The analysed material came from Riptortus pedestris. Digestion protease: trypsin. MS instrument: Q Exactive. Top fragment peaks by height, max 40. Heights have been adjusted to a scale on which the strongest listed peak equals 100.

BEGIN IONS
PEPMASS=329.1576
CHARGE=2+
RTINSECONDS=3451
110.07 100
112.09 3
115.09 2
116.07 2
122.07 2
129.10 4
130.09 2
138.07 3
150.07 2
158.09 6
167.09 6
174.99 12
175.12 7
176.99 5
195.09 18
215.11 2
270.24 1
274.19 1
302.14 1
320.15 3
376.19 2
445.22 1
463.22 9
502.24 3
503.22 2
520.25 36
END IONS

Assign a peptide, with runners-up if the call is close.
HGSGSGR
Match confidence: 0.98
Other candidates: none close

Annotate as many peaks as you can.
110.07 is imm. H, 112.09 is imm. R-NH3, 158.09 is y1-NH3, 167.09 is a2, 175.12 is y1, 195.09 is b2, 215.11 is y2-NH3, 302.14 is y3-NH3, 320.15 is parent-H2O(2+), 376.19 is y4, 445.22 is y5-H2O, 463.22 is y5, 502.24 is y6-H2O, 503.22 is y6-NH3, 520.25 is y6